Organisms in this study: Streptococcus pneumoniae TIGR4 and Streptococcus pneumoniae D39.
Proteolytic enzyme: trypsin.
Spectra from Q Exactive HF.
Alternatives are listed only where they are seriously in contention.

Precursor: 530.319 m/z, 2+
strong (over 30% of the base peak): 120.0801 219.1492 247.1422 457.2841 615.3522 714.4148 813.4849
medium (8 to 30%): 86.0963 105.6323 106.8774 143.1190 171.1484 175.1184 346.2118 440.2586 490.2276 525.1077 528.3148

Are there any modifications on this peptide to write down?
No, none to report.

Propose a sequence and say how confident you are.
{"FVVVSAPGKR": "confident"}

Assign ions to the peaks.
120.0801 F immonium, 175.1184 y1, 219.1492 a2, 247.1422 b2, 346.2118 b3, 440.2586 y4-NH3, 457.2841 y4, 528.3148 y5, 615.3522 y6, 714.4148 y7, 813.4849 y8

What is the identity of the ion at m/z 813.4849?
Assignment for m/z 813.4849: y8, i.e. the last 8 residues (VVSAPGKR), charge 1+.